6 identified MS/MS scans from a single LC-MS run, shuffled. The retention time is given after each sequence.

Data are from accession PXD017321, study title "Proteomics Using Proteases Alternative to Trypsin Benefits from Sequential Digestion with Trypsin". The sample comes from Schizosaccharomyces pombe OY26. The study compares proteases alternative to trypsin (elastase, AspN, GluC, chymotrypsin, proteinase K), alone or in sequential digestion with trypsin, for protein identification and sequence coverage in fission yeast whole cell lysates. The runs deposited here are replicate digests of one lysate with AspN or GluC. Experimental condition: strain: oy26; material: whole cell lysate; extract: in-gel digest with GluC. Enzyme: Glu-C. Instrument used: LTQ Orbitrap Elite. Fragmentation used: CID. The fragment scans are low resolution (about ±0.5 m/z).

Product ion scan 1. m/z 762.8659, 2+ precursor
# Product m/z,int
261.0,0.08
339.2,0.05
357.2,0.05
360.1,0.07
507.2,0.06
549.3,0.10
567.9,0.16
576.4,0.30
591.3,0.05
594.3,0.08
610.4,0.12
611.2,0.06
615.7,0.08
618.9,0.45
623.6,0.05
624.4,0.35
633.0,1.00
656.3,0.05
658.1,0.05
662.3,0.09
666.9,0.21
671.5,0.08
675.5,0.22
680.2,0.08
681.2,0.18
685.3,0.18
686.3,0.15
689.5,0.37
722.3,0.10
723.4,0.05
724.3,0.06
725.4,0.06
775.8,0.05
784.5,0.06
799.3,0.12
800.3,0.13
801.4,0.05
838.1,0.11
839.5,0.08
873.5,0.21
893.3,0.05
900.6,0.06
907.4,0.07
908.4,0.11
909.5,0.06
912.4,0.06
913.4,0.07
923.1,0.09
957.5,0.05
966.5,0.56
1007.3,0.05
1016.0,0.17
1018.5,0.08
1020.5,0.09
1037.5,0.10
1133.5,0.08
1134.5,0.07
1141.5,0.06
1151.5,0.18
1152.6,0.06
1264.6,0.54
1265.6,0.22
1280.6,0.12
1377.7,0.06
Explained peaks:
| m/z | ion |
|---|---|
| 261.0 | y2 +IE |
| 1018.5 | y9 |
| 1280.6 | y11 +DF |
| 360.1 | b3 +MLD |
| 507.2 | b4 +F |
| 594.3 | b5 +S |
| 722.3 | b6 +K |
| 908.4 | b8 +GE |
| 1037.5 | b9 +E |
| 1151.5 | b10 +N |
| 1264.6 | b11 +L |
| 633.0 | b11++ |
| 1377.7 | b12 +I |
| 689.5 | b12++ |
| 357.2 | y3-NH3 |
| 913.4 | y8-H2O |
| 1020.5 | b9-NH3 |
| 1133.5 | b10-H2O |
| 576.4 | b10++ or b5-H2O |
| 723.4 | b6 isotope |
| 909.5 | b8 isotope |
| 1152.6 | b10 isotope |
| 1265.6 | b11 isotope |
ID: MLDFSKGEENLIE
Match confidence: almost certain, 99%
Could also be: none found
RT (min): 95.6

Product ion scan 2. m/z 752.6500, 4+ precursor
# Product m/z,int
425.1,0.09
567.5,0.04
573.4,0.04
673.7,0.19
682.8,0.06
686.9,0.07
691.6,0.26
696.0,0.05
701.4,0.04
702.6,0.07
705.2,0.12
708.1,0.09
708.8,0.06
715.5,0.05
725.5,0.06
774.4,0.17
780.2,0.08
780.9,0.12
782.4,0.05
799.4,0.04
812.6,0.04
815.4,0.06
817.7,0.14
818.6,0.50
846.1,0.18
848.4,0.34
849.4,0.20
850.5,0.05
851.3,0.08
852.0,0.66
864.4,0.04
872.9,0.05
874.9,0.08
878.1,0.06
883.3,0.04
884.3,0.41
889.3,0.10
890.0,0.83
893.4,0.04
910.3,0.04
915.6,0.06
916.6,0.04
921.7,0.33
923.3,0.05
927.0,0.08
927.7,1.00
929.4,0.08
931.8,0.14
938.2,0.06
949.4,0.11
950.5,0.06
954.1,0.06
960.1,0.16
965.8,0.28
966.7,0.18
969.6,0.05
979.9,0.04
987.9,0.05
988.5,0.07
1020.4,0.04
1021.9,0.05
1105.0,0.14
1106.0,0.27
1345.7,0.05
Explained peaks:
| m/z | ion |
|---|---|
| 848.4 | y7 |
| 425.1 | y7++ |
| 949.4 | y8 +T |
| 1020.4 | y9 +A |
| 567.5 | y10++ +L |
| 1345.7 | y12 +PD |
| 673.7 | y12++ |
| 846.1 | y15++ +PFT |
| 931.8 | y17++ +NG |
| 1105.0 | y20++ +PHL |
| 965.8 | y26+++ |
| 799.4 | b7 |
| 708.1 | b13++ |
| 938.2 | b17++ |
| 782.4 | b7-NH3 |
| 849.4 | y7 isotope |
| 950.5 | y8 isotope |
ID: IDLNTLEPHLNGPFTPDLATPISKFKE
Match confidence: almost certain, 99%
Could also be: none found
RT (min): 108.7

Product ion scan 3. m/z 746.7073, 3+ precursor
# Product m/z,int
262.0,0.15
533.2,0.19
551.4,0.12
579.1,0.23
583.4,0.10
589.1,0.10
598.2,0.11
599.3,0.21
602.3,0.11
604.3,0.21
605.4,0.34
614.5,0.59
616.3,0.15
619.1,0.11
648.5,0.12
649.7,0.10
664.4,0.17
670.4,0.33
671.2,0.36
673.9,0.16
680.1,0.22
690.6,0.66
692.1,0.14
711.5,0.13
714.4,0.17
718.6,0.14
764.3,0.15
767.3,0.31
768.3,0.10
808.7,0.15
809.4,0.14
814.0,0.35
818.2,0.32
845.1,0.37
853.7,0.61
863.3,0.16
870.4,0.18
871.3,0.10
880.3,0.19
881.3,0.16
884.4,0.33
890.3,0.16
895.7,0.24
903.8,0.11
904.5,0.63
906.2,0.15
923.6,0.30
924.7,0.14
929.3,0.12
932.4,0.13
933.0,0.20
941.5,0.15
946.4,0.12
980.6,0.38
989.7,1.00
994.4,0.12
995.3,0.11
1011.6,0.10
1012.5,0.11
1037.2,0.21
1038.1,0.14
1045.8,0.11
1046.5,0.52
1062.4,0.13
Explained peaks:
| m/z | ion |
|---|---|
| 262.0 | y2 +NE |
| 533.2 | y5 +TGL |
| 604.3 | y6 +A |
| 767.3 | y7 +Y |
| 880.3 | y8 +L |
| 1011.6 | y9 +M |
| 1012.5 | y20++ |
| 598.2 | b6 |
| 870.4 | b9 +SQG |
| 941.5 | b10 +A |
| 579.1 | b12++ +SQ |
| 614.5 | b13++ +A |
| 680.1 | b14++ +M |
| 818.2 | b16++ +LY |
| 853.7 | b17++ +A |
| 903.8 | b18++ +T |
| 932.4 | b19++ +G |
| 994.4 | y9-NH3 |
| 605.4 | b13-H2O++ |
| 923.6 | b19-H2O++ or b10-H2O |
| 768.3 | y7 isotope |
| 871.3 | b9 isotope |
ID: TITGPKSQGASQAMLYATGLNE
Match confidence: almost certain, 99%
Could also be: none found
RT (min): 86.0

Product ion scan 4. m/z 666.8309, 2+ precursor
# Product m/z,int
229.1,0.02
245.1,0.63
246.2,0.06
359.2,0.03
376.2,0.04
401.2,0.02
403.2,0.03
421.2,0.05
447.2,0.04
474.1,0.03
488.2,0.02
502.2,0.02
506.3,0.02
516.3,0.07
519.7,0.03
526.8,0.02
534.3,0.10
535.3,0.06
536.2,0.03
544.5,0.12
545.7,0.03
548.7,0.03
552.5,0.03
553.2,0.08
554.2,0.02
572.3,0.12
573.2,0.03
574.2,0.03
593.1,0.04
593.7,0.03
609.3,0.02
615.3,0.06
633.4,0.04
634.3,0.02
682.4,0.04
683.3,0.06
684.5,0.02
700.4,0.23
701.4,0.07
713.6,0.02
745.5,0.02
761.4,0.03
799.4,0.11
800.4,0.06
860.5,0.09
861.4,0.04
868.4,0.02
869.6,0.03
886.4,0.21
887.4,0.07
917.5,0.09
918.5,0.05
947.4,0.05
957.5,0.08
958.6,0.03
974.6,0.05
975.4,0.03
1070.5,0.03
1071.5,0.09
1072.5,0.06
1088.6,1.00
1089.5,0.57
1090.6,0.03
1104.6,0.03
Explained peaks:
| m/z | ion |
|---|---|
| 245.1 | y2 +PE |
| 359.2 | y3 +N |
| 572.3 | y5 +RG |
| 700.4 | y6 +Q |
| 799.4 | y7 +V |
| 886.4 | y8 +S |
| 957.5 | y9 +A |
| 1104.6 | y10 +F |
| 229.1 | b2 +LD |
| 376.2 | b3 +F |
| 447.2 | b4 +A |
| 534.3 | b5 +S |
| 633.4 | b6 +V |
| 761.4 | b7 +Q |
| 917.5 | b8 +R |
| 974.6 | b9 +G |
| 1088.6 | b10 +N |
| 682.4 | y6-H2O |
| 683.3 | y6-NH3 |
| 868.4 | y8-H2O |
| 516.3 | b5-H2O |
| 615.3 | b6-H2O |
| 1071.5 | b10-NH3 |
| 506.3 | a5 |
| 573.2 | y5 isotope |
| 684.5 | y6-NH3 isotope |
| 701.4 | y6 isotope |
| 800.4 | y7 isotope |
| 887.4 | y8 isotope |
| 918.5 | b8 isotope |
| 958.6 | y9 isotope |
| 975.4 | b9 isotope |
| 1072.5 | b10-NH3 isotope |
| 1089.5 | b10 isotope |
ID: LDFASVQRGNPE
Match confidence: almost certain, 99%
Could also be: none found
RT (min): 72.2

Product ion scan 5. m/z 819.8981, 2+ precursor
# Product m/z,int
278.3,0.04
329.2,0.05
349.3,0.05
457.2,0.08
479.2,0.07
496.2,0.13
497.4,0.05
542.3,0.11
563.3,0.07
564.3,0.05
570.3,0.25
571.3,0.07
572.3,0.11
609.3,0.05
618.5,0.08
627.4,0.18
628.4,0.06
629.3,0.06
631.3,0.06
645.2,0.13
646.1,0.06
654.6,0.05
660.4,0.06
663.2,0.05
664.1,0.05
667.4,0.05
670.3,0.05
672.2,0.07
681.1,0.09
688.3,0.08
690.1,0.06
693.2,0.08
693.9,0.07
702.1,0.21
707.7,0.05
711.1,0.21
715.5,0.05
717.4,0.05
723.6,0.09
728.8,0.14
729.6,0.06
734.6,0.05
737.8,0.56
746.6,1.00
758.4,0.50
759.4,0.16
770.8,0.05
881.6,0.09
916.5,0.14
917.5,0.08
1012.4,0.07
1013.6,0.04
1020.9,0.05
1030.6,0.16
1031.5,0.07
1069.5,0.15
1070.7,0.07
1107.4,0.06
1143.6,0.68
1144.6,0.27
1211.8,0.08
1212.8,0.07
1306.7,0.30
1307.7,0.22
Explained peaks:
| m/z | ion |
|---|---|
| 496.2 | y4 |
| 609.3 | y5 +I |
| 881.6 | y8 +GTN |
| 1069.5 | y10 +GM |
| 329.2 | b3 +TAR |
| 457.2 | b4 +Q |
| 570.3 | b5 +L |
| 627.4 | b6 +G |
| 758.4 | b7 +M |
| 916.5 | b9 +GT |
| 1030.6 | b10 +N |
| 1143.6 | b11 +I |
| 572.3 | b11++ |
| 1306.7 | b12 +Y |
| 711.1 | b13++ +N |
| 746.6 | b14++ +A |
| 479.2 | y4-NH3 |
| 542.3 | a5 |
| 497.4 | y4 isotope |
| 571.3 | b5 isotope |
| 628.4 | b6 isotope |
| 759.4 | b7 isotope |
| 917.5 | b9 isotope |
| 1031.5 | b10 isotope |
| 1070.7 | y10 isotope |
| 1144.6 | b11 isotope |
| 1307.7 | b12 isotope |
ID: TARQLGMGTNIYNAE
Match confidence: almost certain, 99%
Could also be: none found
RT (min): 71.2

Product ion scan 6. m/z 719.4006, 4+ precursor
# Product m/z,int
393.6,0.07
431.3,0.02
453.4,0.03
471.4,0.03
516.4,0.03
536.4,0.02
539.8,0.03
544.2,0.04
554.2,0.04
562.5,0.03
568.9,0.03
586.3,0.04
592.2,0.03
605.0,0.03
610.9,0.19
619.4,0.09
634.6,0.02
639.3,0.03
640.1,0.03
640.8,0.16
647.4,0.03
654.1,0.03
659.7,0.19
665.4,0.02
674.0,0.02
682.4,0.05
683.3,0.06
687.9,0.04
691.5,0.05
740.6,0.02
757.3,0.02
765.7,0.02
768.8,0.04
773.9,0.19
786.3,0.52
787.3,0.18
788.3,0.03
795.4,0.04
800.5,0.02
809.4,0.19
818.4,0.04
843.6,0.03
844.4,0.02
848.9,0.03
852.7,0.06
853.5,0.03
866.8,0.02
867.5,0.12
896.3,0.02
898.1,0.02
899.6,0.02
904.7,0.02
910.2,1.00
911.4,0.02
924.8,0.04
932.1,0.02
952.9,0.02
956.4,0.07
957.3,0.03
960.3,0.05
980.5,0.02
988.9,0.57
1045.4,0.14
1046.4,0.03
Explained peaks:
| m/z | ion |
|---|---|
| 786.3 | y6 |
| 956.4 | y8 +GI |
| 665.4 | y13++ |
| 619.4 | b11++ |
| 773.9 | b14++ +PVI |
| 809.4 | b15++ +A |
| 640.8 | b19+++ |
| 988.9 | b20++ +G |
| 659.7 | b20+++ |
| 1045.4 | b21++ +I |
| 910.2 | b26+++ |
| 787.3 | y6 isotope |
| 957.3 | y8 isotope |
ID: LVRLVKNSVNIPVIASSGAGIPQHFEE
Match confidence: almost certain, 99%
Could also be: none found
RT (min): 90.6